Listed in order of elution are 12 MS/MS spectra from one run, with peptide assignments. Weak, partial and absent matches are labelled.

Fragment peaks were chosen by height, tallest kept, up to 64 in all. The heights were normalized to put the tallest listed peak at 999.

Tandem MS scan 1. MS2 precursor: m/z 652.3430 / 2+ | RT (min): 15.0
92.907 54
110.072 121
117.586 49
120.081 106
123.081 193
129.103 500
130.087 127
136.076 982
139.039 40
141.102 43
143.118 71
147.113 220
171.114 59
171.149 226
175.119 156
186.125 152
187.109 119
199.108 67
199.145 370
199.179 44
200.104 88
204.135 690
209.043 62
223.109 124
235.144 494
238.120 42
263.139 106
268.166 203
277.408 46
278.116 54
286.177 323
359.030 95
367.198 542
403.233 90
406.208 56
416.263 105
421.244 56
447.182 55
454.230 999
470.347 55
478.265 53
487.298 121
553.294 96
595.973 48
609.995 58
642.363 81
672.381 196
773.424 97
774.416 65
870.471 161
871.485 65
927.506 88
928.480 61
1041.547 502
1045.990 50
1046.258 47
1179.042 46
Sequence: VYGGGPTGQAGALR
Conf.: 99%
Chemical formula: C56H90N18O18
Share of listed intensity explained: 30%
Protein match: Small ribosomal subunit protein uS9 (rpsI, A0A0K2GB35)
Assignments:
92.907 54 ?
110.072 121 ?
117.586 49 ?
120.081 106 ?
123.081 193 ?
129.103 500 ?
130.087 127 ?
136.076 982 imm Y
139.039 40 ?
141.102 43 ?
143.118 71 ?
147.113 220 ?
171.114 59 ?
171.149 226 ?
175.119 156 y1
186.125 152 ?
187.109 119 ?
199.108 67 ?
199.145 370 ?
199.179 44 ?
200.104 88 int. AGA
204.135 690 ?
209.043 62 ?
223.109 124 ?
235.144 494 a2
238.120 42 ?
263.139 106 b2
268.166 203 ?
277.408 46 ?
278.116 54 int. YGG
286.177 323 ?
359.030 95 ?
367.198 542 ?
403.233 90 ?
406.208 56 ?
416.263 105 y4
421.244 56 ?
447.182 55 ?
454.230 999 ?
470.347 55 ?
478.265 53 ?
487.298 121 y5
553.294 96 ?
595.973 48 ?
609.995 58 ?
642.363 81 ?
672.381 196 y7
773.424 97 y8
774.416 65 ?
870.471 161 ?
871.485 65 ?
927.506 88 y10
928.480 61 ?
1041.547 502 y12
1045.990 50 ?
1046.258 47 ?
1179.042 46 ?

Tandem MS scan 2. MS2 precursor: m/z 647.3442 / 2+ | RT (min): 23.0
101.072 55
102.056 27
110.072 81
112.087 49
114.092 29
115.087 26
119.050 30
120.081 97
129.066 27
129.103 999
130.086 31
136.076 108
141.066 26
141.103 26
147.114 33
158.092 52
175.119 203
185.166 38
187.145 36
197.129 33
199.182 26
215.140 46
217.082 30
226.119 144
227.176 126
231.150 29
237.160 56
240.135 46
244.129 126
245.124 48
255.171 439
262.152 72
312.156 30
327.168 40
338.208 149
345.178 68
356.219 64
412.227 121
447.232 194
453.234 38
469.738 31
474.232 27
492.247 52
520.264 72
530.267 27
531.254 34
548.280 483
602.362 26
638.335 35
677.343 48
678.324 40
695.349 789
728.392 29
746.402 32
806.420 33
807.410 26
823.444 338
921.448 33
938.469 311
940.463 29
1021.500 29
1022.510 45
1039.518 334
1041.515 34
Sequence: [Formyl]-IITDKFTGQSR
Conf.: 85%
Alternative assignments: none of these, 15%
Chemical formula: C56H92N16O19
Share of listed intensity explained: 71%
Assignments:
101.072 55 imm Q
102.056 27 ?
110.072 81 ?
112.087 49 imm R-NH3
114.092 29 a1
115.087 26 ?
119.050 30 ?
120.081 97 imm F
129.066 27 ?
129.103 999 ?
130.086 31 ?
136.076 108 ?
141.066 26 ?
141.103 26 ?
147.114 33 ?
158.092 52 y1-NH3
175.119 203 y1
185.166 38 ?
187.145 36 int. IT-CO
197.129 33 int. IT-H2O
199.182 26 ?
215.140 46 int. IT
217.082 30 int. TD
226.119 144 ?
227.176 126 a2
231.150 29 ?
237.160 56 b2-H2O
240.135 46 ?
244.129 126 int. DK
245.124 48 y2-NH3
255.171 439 b2
262.152 72 y2
312.156 30 ?
327.168 40 int. TDK-H2O
338.208 149 b3-H2O
345.178 68 int. TDK
356.219 64 b3
412.227 121 y7++
447.232 194 y4
453.234 38 b4-H2O
469.738 31 y8++
474.232 27 ?
492.247 52 int. TDKF
520.264 72 y9++
530.267 27 y5-H2O
531.254 34 y5-NH3
548.280 483 y5
602.362 26 ?
638.335 35 prec-H2O++
677.343 48 y6-H2O
678.324 40 y6-NH3
695.349 789 y6
728.392 29 ?
746.402 32 ?
806.420 33 y7-NH3
807.410 26 ?
823.444 338 y7
921.448 33 y8-NH3
938.469 311 y8
940.463 29 ?
1021.500 29 y9-H2O
1022.510 45 ?
1039.518 334 y9
1041.515 34 ?

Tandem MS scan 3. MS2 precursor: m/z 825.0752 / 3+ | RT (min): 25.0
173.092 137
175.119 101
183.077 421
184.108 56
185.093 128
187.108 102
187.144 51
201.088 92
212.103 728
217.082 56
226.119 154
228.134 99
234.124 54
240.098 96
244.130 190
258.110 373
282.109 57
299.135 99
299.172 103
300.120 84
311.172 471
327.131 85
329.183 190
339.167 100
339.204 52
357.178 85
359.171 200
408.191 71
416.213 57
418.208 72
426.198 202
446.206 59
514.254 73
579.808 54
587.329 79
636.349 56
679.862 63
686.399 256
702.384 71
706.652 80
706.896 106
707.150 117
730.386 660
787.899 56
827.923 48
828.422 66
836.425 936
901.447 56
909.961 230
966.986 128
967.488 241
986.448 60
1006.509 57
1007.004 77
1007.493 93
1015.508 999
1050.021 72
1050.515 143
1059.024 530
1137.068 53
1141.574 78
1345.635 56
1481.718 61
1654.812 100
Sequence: unidentified

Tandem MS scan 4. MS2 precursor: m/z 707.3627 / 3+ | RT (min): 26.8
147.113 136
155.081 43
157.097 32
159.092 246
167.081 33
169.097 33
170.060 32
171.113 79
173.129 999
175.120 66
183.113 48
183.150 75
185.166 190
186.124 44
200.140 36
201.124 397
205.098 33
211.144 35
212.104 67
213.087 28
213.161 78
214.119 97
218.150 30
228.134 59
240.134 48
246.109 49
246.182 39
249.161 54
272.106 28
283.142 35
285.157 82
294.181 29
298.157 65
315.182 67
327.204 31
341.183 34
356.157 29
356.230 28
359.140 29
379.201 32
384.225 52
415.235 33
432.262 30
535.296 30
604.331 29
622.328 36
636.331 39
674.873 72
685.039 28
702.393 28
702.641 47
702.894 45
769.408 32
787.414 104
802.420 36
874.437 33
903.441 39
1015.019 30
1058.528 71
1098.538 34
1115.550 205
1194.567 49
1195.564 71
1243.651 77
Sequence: TVLSGTMWKGPSSPSGNWVK at M+1
Conf.: 99%
Chemical formula: C95H147N25O28S
Share of listed intensity explained: 62%
Protein match: Uncharacterized protein (NITMOv2_2883, A0A0K2GEK4)
Assignments:
147.113 136 y1
155.081 43 int. GP
157.097 32 ?
159.092 246 imm W
167.081 33 ?
169.097 33 ?
170.060 32 ?
171.113 79 ?
173.129 999 a2
175.120 66 ?
183.113 48 b2-H2O
183.150 75 ?
185.166 190 int. VL-CO
186.124 44 int. KG
200.140 36 ?
201.124 397 b2
205.098 33 ?
211.144 35 ?
212.104 67 ?
213.087 28 ?
213.161 78 int. VL
214.119 97 ?
218.150 30 ?
228.134 59 ?
240.134 48 ?
246.109 49 int. SGT
246.182 39 y2
249.161 54 ?
272.106 28 ?
283.142 35 ?
285.157 82 ?
294.181 29 ?
298.157 65 ?
315.182 67 int. WK
327.204 31 ?
341.183 34 ?
356.157 29 int. PSGN
356.230 28 ?
359.140 29 ?
379.201 32 ?
384.225 52 ?
415.235 33 y3-NH3
432.262 30 y3
535.296 30 ?
604.331 29 ?
622.328 36 y12++
636.331 39 ?
674.873 72 ?
685.039 28 ?
702.393 28 ?
702.641 47 ?
702.894 45 ?
769.408 32 y7-H2O
787.414 104 y7
802.420 36 ?
874.437 33 y8
903.441 39 y17++
1015.019 30 ?
1058.528 71 y10
1098.538 34 ?
1115.550 205 y11
1194.567 49 ?
1195.564 71 ?
1243.651 77 y12

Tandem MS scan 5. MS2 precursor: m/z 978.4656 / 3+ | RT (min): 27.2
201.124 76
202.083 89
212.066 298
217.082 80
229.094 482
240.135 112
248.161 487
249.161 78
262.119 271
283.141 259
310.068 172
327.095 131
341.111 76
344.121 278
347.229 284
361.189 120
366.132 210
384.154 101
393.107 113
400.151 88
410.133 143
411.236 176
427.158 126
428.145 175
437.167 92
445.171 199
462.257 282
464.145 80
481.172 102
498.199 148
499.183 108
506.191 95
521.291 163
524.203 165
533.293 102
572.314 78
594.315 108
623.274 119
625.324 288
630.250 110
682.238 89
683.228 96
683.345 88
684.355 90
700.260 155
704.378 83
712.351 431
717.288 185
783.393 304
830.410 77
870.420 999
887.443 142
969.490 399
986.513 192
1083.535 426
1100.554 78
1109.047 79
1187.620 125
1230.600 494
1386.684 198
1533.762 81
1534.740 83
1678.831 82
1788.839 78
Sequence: NNDTANSPGQKQGSFGVFNVSASYDVTK at M+1
Conf.: 60%
Alternative assignments: NNDTANSPGQKQ[Deamidated]GSFGVFNVSASYDVTK, 20%; NNDTANSPGQ[Deamidated]KQGSFGVFNVSASYDVTK, 15%
Protein match: Putative Vitamin B12 transporter BtuB (NITMOv2_1830, A0A0K2GBC1)
Assignments under the best match:
201.124 76 int. VT
202.083 89 int. NS
212.066 298 b2-NH3
217.082 80 int. DT
229.094 482 b2
240.135 112 ?
248.161 487 y2
249.161 78 ?
262.119 271 int. FN
283.141 259 int. PGQ
310.068 172 ?
327.095 131 b3-NH3
341.111 76 ?
344.121 278 b3
347.229 284 y3
361.189 120 int. VFN
366.132 210 int. SYD
384.154 101 ?
393.107 113 ?
400.151 88 ?
410.133 143 ?
411.236 176 int. PGQK
427.158 126 b4-H2O
428.145 175 b4-NH3
437.167 92 int. ASYD
445.171 199 b4
462.257 282 y4
464.145 80 ?
481.172 102 ?
498.199 148 b5-H2O
499.183 108 b5-NH3
506.191 95 ?
521.291 163 ?
524.203 165 ?
533.293 102 ?
572.314 78 ?
594.315 108 ?
623.274 119 ?
625.324 288 y5
630.250 110 b6
682.238 89 ?
683.228 96 ?
683.345 88 ?
684.355 90 ?
700.260 155 b7-NH3
704.378 83 ?
712.351 431 y6
717.288 185 b7
783.393 304 y7
830.410 77 y16-H2O++
870.420 999 y8
887.443 142 ?
969.490 399 y9
986.513 192 ?
1083.535 426 y10
1100.554 78 ?
1109.047 79 ?
1187.620 125 ?
1230.600 494 y11
1386.684 198 y13
1533.762 81 y14
1534.740 83 ?
1678.831 82 ?
1788.839 78 y17-NH3

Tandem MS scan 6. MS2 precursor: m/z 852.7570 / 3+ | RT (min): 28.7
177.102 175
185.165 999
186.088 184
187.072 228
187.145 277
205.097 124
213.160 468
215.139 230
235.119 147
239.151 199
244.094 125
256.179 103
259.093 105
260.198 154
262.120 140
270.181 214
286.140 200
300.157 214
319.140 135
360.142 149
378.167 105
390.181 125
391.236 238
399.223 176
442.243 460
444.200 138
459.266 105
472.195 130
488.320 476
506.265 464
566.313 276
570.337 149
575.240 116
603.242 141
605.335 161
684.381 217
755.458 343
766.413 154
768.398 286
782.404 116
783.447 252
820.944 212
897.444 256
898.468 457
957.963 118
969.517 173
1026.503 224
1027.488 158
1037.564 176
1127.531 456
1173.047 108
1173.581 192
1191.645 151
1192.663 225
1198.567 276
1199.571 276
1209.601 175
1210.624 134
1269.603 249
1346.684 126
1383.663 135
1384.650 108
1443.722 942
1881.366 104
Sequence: VRADKNVN[Deamidated]AGFNAATEEYVDMIK
Conf.: 95%
Chemical formula: C110H174N30O38S
Share of listed intensity explained: 43%
Protein match: Chaperonin GroEL (groEL, A0A0K2G9S5)
Assignments:
177.102 175 ?
185.165 999 ?
186.088 184 ?
187.072 228 ?
187.145 277 ?
205.097 124 ?
213.160 468 ?
215.139 230 ?
235.119 147 ?
239.151 199 b2-NH3
244.094 125 int. N[Deamidated]AG
256.179 103 b2
259.093 105 ?
260.198 154 y2
262.120 140 ?
270.181 214 ?
286.140 200 int. VN[Deamidated]A
300.157 214 ?
319.140 135 int. GFN
360.142 149 int. TEE
378.167 105 int. YVD
390.181 125 int. AGFN
391.236 238 y3
399.223 176 ?
442.243 460 b4
444.200 138 ?
459.266 105 ?
472.195 130 ?
488.320 476 ?
506.265 464 y4
566.313 276 ?
570.337 149 b5
575.240 116 ?
603.242 141 ?
605.335 161 y5
684.381 217 b6
755.458 343 a7
766.413 154 b7-NH3
768.398 286 y6
782.404 116 ?
783.447 252 b7
820.944 212 ?
897.444 256 y7
898.468 457 b8
957.963 118 ?
969.517 173 b9
1026.503 224 ?
1027.488 158 ?
1037.564 176 ?
1127.531 456 y9
1173.047 108 ?
1173.581 192 ?
1191.645 151 ?
1192.663 225 ?
1198.567 276 y10
1199.571 276 y10 13C
1209.601 175 ?
1210.624 134 ?
1269.603 249 y11
1346.684 126 ?
1383.663 135 y12
1384.650 108 ?
1443.722 942 ?
1881.366 104 ?

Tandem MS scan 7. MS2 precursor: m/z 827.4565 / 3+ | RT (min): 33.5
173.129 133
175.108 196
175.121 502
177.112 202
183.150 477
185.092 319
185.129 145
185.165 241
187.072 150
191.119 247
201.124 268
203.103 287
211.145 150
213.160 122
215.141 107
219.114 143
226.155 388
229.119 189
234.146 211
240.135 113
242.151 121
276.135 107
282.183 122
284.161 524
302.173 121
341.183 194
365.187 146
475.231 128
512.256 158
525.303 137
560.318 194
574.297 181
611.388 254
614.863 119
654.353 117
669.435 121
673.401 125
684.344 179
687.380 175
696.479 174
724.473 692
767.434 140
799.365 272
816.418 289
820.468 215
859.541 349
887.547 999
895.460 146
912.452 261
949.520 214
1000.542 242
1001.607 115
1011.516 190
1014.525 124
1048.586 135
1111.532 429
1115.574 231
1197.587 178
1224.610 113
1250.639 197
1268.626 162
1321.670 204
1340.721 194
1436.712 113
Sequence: TTVLKDKIALQAGEVIDATFMSK at M+1
Conf.: 95%
Chemical formula: C110H187N27O35S
Share of listed intensity explained: 23%
Protein match: Isocitrate dehydrogenase [NADP] (idh, A0A0K2G8E9)
Assignments:
173.129 133 ?
175.108 196 a2
175.121 502 ?
177.112 202 ?
183.150 477 ?
185.092 319 b2-H2O
185.129 145 ?
185.165 241 ?
187.072 150 ?
191.119 247 ?
201.124 268 ?
203.103 287 b2
211.145 150 ?
213.160 122 ?
215.141 107 ?
219.114 143 ?
226.155 388 ?
229.119 189 ?
234.146 211 y2
240.135 113 ?
242.151 121 ?
276.135 107 ?
282.183 122 ?
284.161 524 b3-H2O
302.173 121 b3
341.183 194 ?
365.187 146 y3
475.231 128 ?
512.256 158 y4
525.303 137 ?
560.318 194 ?
574.297 181 ?
611.388 254 ?
614.863 119 ?
654.353 117 ?
669.435 121 ?
673.401 125 ?
684.344 179 y6
687.380 175 ?
696.479 174 ?
724.473 692 ?
767.434 140 ?
799.365 272 y7
816.418 289 ?
820.468 215 ?
859.541 349 ?
887.547 999 ?
895.460 146 ?
912.452 261 y8
949.520 214 ?
1000.542 242 ?
1001.607 115 ?
1011.516 190 y9
1014.525 124 ?
1048.586 135 ?
1111.532 429 ?
1115.574 231 ?
1197.587 178 y11
1224.610 113 ?
1250.639 197 ?
1268.626 162 y12
1321.670 204 ?
1340.721 194 ?
1436.712 113 ?

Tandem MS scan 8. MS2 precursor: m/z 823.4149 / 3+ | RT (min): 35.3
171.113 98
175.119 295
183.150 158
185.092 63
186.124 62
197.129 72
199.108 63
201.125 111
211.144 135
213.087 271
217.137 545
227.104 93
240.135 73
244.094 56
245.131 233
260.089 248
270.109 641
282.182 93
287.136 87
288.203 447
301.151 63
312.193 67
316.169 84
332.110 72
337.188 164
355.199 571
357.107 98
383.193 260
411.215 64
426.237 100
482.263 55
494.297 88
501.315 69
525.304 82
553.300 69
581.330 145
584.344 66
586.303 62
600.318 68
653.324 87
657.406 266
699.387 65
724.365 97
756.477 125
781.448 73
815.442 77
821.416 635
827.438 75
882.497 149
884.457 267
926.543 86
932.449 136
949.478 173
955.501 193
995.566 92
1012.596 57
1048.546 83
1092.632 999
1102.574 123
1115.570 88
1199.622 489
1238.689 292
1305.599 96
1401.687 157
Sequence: DGKLGIENFSEDLVQPASYDLR at M+2
Conf.: 99%
Chemical formula: C108H168N28O38
Share of listed intensity explained: 21%
Protein match: Putative dCTP deaminase (NITMOv2_3786, A0A0K2GHR9)
Assignments:
171.113 98 ?
175.119 295 y1
183.150 158 ?
185.092 63 ?
186.124 62 ?
197.129 72 ?
199.108 63 b4-NH3++
201.125 111 ?
211.144 135 ?
213.087 271 ?
217.137 545 ?
227.104 93 ?
240.135 73 ?
244.094 56 ?
245.131 233 ?
260.089 248 ?
270.109 641 ?
282.182 93 ?
287.136 87 ?
288.203 447 y2
301.151 63 b3
312.193 67 ?
316.169 84 ?
332.110 72 int. SED
337.188 164 ?
355.199 571 ?
357.107 98 ?
383.193 260 ?
411.215 64 y7++
426.237 100 ?
482.263 55 ?
494.297 88 ?
501.315 69 ?
525.304 82 ?
553.300 69 ?
581.330 145 ?
584.344 66 b6
586.303 62 ?
600.318 68 ?
653.324 87 y5
657.406 266 ?
699.387 65 ?
724.365 97 y6
756.477 125 ?
781.448 73 ?
815.442 77 ?
821.416 635 y7
827.438 75 ?
882.497 149 ?
884.457 267 ?
926.543 86 ?
932.449 136 y8-NH3
949.478 173 y8
955.501 193 ?
995.566 92 ?
1012.596 57 ?
1048.546 83 y9
1092.632 999 ?
1102.574 123 ?
1115.570 88 ?
1199.622 489 ?
1238.689 292 ?
1305.599 96 b12
1401.687 157 ?

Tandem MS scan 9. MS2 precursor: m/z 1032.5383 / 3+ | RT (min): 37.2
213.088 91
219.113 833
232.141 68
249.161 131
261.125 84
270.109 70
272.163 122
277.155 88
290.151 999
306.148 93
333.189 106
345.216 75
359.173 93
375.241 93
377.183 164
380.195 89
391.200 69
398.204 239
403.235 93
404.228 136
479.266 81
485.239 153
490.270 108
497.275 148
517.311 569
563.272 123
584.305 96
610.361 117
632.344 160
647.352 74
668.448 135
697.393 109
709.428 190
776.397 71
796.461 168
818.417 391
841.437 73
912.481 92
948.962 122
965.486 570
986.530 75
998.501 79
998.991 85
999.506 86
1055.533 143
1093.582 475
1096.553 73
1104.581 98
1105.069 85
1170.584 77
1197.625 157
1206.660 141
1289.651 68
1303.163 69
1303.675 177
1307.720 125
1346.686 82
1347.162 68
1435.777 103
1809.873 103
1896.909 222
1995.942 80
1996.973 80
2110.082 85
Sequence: AFAISPDGKVLVSGSDDQTIKFWDLATGR at M+1
Conf.: 98%
Chemical formula: C139H216N36O44
Share of listed intensity explained: 68%
Protein match: Uncharacterized protein (NITMOv2_3628, A0A0K2GGD6)
Assignments:
213.088 91 int. PD
219.113 833 b2
232.141 68 y2
249.161 131 ?
261.125 84 ?
270.109 70 int. PDG
272.163 122 int. AIS
277.155 88 ?
290.151 999 b3
306.148 93 ?
333.189 106 y3
345.216 75 ?
359.173 93 ?
375.241 93 a4
377.183 164 ?
380.195 89 ?
391.200 69 ?
398.204 239 int. PDGK
403.235 93 b4
404.228 136 y4
479.266 81 ?
485.239 153 ?
490.270 108 b5
497.275 148 int. PDGKV
517.311 569 y5
563.272 123 ?
584.305 96 ?
610.361 117 int. PDGKVL
632.344 160 y6
647.352 74 ?
668.448 135 ?
697.393 109 ?
709.428 190 ?
776.397 71 ?
796.461 168 ?
818.417 391 y7
841.437 73 ?
912.481 92 ?
948.962 122 y17++
965.486 570 y8
986.530 75 b10
998.501 79 y18++
998.991 85 ?
999.506 86 ?
1055.533 143 ?
1093.582 475 y9
1096.553 73 ?
1104.581 98 y20++
1105.069 85 ?
1170.584 77 ?
1197.625 157 ?
1206.660 141 y10
1289.651 68 b24++
1303.163 69 y24++
1303.675 177 y24++ 13C
1307.720 125 y11
1346.686 82 y25++
1347.162 68 ?
1435.777 103 y12
1809.873 103 y16
1896.909 222 y17
1995.942 80 ?
1996.973 80 ?
2110.082 85 ?

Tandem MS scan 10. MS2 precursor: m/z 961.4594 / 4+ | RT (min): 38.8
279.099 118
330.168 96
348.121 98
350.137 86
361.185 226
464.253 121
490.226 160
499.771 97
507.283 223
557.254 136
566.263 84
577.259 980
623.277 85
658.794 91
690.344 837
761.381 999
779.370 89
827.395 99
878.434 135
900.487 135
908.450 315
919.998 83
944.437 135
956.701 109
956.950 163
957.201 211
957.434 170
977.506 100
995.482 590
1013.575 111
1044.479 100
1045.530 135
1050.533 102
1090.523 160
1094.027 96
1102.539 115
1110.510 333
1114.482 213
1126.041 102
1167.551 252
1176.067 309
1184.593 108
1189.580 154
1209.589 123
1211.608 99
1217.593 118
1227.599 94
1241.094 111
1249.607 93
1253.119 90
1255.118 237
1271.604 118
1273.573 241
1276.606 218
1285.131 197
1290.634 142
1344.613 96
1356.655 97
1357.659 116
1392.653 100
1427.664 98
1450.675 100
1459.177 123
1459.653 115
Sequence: QM[Oxidation]EEIRAEQMASATAGLRDVFFAYDSFAISEEGR at M+1
Conf.: 90%
Alternative assignments: QMEEIRAEQM[Oxidation]ASATAGLRDVFFAYDSFAISEEGR at M+1, 10%
Chemical formula: C165H253N45O57S2
Share of listed intensity explained: 73%
Protein match: Peptidoglycan-associated protein (pal, A0A0K2GHI3)
Assignments under the best match:
279.099 118 int. YD
330.168 96 int. ISE
348.121 98 ?
350.137 86 int. AYD
361.185 226 y3
464.253 121 ?
490.226 160 y4
499.771 97 ?
507.283 223 ?
557.254 136 b9-H2O++
566.263 84 b9++
577.259 980 y5
623.277 85 b10-NH3++
658.794 91 b11-NH3++
690.344 837 y6
761.381 999 y7
779.370 89 ?
827.395 99 ?
878.434 135 ?
900.487 135 ?
908.450 315 y8
919.998 83 ?
944.437 135 ?
956.701 109 prec-H2O++++
956.950 163 prec-NH3++++
957.201 211 prec-NH3++++ 13C
957.434 170 ?
977.506 100 ?
995.482 590 y9
1013.575 111 ?
1044.479 100 b19-NH3++
1045.530 135 ?
1050.533 102 ?
1090.523 160 ?
1094.027 96 b20-NH3++
1102.539 115 b20++
1110.510 333 y10
1114.482 213 b9-NH3
1126.041 102 ?
1167.551 252 b21-NH3++
1176.067 309 b21++
1184.593 108 ?
1189.580 154 y32+++
1209.589 123 ?
1211.608 99 y22++
1217.593 118 ?
1227.599 94 ?
1241.094 111 b22-NH3++
1249.607 93 b22++
1253.119 90 ?
1255.118 237 y23++
1271.604 118 ?
1273.573 241 y11
1276.606 218 b23-NH3++
1285.131 197 b23++
1290.634 142 y24++
1344.613 96 y12
1356.655 97 ?
1357.659 116 b24-H2O++
1392.653 100 ?
1427.664 98 b13-CH4SO
1450.675 100 ?
1459.177 123 b26-NH3++
1459.653 115 ?

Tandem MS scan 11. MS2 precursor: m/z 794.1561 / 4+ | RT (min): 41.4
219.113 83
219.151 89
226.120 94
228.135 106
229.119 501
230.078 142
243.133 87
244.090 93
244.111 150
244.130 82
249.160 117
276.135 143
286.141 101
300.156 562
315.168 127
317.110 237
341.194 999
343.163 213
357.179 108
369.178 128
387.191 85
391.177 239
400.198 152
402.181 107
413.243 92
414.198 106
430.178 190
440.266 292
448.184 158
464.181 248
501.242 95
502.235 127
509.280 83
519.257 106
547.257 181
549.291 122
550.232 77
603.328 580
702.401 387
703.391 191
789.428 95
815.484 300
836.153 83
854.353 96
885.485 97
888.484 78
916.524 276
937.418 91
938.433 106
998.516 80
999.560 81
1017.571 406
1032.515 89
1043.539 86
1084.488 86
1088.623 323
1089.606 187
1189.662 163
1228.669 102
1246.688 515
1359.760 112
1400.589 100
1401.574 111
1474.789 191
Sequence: GFAGDVFGWFSNDLAIDLGTATTLVYVHGK at M+2
Conf.: 95%
Chemical formula: C148H215N35O43
Share of listed intensity explained: 75%
Protein match: Cell shape-determining protein MreB (mreB, A0A0K2G8L5)
Assignments:
219.113 83 int. FA
219.151 89 ?
226.120 94 ?
228.135 106 ?
229.119 501 int. DL
230.078 142 int. ND
243.133 87 ?
244.090 93 ?
244.111 150 int. GW
244.130 82 ?
249.160 117 ?
276.135 143 b3
286.141 101 int. DLG
300.156 562 int. DLA
315.168 127 ?
317.110 237 int. SND
341.194 999 y3
343.163 213 int. NDL
357.179 108 ?
369.178 128 ?
387.191 85 int. DLGT
391.177 239 int. FGW
400.198 152 int. YVH
402.181 107 ?
413.243 92 int. DLAI
414.198 106 int. NDLA
430.178 190 b5-H2O
440.266 292 y4
448.184 158 b5
464.181 248 int. FSND
501.242 95 ?
502.235 127 ?
509.280 83 ?
519.257 106 a6
547.257 181 b6
549.291 122 ?
550.232 77 ?
603.328 580 y5
702.401 387 y6
703.391 191 ?
789.428 95 ?
815.484 300 y7
836.153 83 ?
854.353 96 ?
885.485 97 ?
888.484 78 ?
916.524 276 y8
937.418 91 b9
938.433 106 ?
998.516 80 ?
999.560 81 y9-H2O
1017.571 406 y9
1032.515 89 ?
1043.539 86 ?
1084.488 86 b10
1088.623 323 y10
1089.606 187 ?
1189.662 163 y11
1228.669 102 y12-H2O
1246.688 515 y12
1359.760 112 y13
1400.589 100 b13
1401.574 111 ?
1474.789 191 y14

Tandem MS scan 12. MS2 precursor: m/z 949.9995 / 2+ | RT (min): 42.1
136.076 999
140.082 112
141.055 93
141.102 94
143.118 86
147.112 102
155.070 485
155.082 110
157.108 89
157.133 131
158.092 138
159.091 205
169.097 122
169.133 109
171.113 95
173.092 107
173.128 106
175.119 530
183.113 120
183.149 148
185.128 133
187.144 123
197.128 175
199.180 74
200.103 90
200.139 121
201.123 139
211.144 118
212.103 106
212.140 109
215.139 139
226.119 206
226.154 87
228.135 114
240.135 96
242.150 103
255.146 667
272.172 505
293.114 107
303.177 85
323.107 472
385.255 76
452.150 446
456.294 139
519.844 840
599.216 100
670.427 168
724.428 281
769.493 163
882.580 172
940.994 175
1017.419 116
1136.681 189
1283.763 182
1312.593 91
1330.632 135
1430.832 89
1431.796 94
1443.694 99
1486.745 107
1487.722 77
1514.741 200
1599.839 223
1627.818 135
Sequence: [Formyl]-MYEFFDRLVTLALPR
Conf.: 85%
Alternative assignments: none of these, 15%
Chemical formula: C89H135N21O23S
Share of listed intensity explained: 69%
Protein match: Large ribosomal subunit protein uL5 (rplE, A0A0K2G9J7)
Assignments:
136.076 999 imm Y
140.082 112 ?
141.055 93 ?
141.102 94 ?
143.118 86 ?
147.112 102 ?
155.070 485 ?
155.082 110 ?
157.108 89 y1-H2O
157.133 131 int. LA-CO
158.092 138 y1-NH3
159.091 205 ?
169.097 122 ?
169.133 109 ?
171.113 95 ?
173.092 107 ?
173.128 106 int. VT-CO
175.119 530 y1
183.113 120 int. VT-H2O
183.149 148 int. LP-CO
185.128 133 int. LA
187.144 123 int. TL-CO
197.128 175 int. TL-H2O
199.180 74 ?
200.103 90 ?
200.139 121 ?
201.123 139 int. VT
211.144 118 int. LP
212.103 106 ?
212.140 109 ?
215.139 139 int. TL
226.119 206 ?
226.154 87 ?
228.135 114 ?
240.135 96 ?
242.150 103 ?
255.146 667 y2-NH3
272.172 505 y2
293.114 107 int. YE
303.177 85 ?
323.107 472 b2
385.255 76 y3
452.150 446 b3
456.294 139 y4
519.844 840 y9++
599.216 100 b4
670.427 168 y6
724.428 281 y12++
769.493 163 y7
882.580 172 y8
940.994 175 prec-H2O++
1017.419 116 b7
1136.681 189 y10-NH3
1283.763 182 ?
1312.593 91 ?
1330.632 135 ?
1430.832 89 y12-NH3
1431.796 94 ?
1443.694 99 b11
1486.745 107 a12
1487.722 77 ?
1514.741 200 b12
1599.839 223 ?
1627.818 135 b13

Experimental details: The sample originates from Nitrospira moscoviensis. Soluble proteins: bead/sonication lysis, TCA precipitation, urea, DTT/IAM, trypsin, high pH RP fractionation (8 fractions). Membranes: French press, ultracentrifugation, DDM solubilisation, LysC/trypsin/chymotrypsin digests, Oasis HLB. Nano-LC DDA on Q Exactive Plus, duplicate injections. Experimental condition: strain: M-1; genome: NZ_CP011801.1; material: cells; medium: NOB mineral salts medium with nitrite; setting: membrane bioreactor, steady state; extract: membrane protein fraction (DDM solubilised). Digested with trypsin.